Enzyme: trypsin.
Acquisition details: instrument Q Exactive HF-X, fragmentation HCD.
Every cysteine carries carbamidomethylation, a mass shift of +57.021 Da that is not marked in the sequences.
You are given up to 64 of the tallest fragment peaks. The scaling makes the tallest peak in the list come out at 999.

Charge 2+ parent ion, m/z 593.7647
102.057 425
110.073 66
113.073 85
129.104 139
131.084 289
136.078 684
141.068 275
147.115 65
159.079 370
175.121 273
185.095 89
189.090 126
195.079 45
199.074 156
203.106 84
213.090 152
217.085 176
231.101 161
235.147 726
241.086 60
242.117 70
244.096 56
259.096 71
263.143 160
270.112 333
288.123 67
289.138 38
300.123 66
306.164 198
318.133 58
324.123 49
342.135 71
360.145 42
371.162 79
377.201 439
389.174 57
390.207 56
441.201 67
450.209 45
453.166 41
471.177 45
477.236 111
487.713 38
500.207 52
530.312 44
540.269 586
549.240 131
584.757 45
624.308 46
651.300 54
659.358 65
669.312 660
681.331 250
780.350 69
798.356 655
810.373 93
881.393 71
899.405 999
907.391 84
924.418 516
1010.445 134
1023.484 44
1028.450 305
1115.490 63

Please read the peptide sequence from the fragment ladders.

The 2+ precursor ion, m/z 593.7647, has neutral mass 1185.515 Da.

The y series goes from the C-terminus, and its starting value is water plus a proton (19.018):
y1 175.121: +156.103 = R
y2 306.164: +131.043 = M
y3 377.201: +71.037 = A
y4 540.269: +163.068 = Y
y5 669.312: +129.043 = E
y6 798.356: +129.044 = E
y7 899.405: +101.049 = T
y8 1028.450: +129.045 = E
y9 1115.490: +87.040 = S
Remaining mass between the last y ion and MH+: 71.03 = A

Reading the b ions from the N-terminus, with a proton (1.007) as the start:
b2 159.079: +158.072 = a gap that could be A + S, or G + T
b3 288.123: +129.044 = E
b4 389.174: +101.051 = T

We match the spectrum to ASETEEYAMR, calculated mass 1185.497 Da.

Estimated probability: 0.99
Fragment matches: 175.121 [y1] | 306.164 [y2] | 377.201 [y3] | 540.269 [y4] | 669.312 [y5] | 798.356 [y6] | 899.405 [y7] | 450.209 [y7(2+)] | 1028.450 [y8] | 1115.490 [y9] | 159.079 [b2] | 288.123 [b3] | 389.174 [b4] | 289.138 [y2-17] | 651.300 [y5-18] | 780.350 [y6-18] | 881.393 [y7-18] | 441.201 [y7-18(2+)] | 1010.445 [y8-18] | 549.240 [y9-18(2+)] | 141.068 [b2-18] | 270.112 [b3-18] | 371.162 [b4-18] | 500.207 [b5-18] | 131.084 [a2] | 584.757 [precursor-18(2+)] | 189.090 [internal SE-28] | 199.074 [internal SE-18] | 203.106 [internal ET-28] | 213.090 [internal ET-18] | 217.085 [internal SE] | 231.101 [internal ET] | 241.086 [internal EE-18] | 259.096 [internal EE] | 300.123 [internal SET-18] | 318.133 [internal SET] | 342.135 [internal ETE-18] | 360.145 [internal ETE] | 102.057 [immonium E] | 136.078 [immonium Y]
Another precursor seems to contribute: YVNEGFSGGEK (2+, m/z 593.78): 147.115 [y1] | 263.143 [b2] | 390.207 [y4] | 477.236 [y5] | 624.308 [y6] | 681.331 [y7] | 810.373 [y8] | 924.418 [y9] | 1023.484 [y10]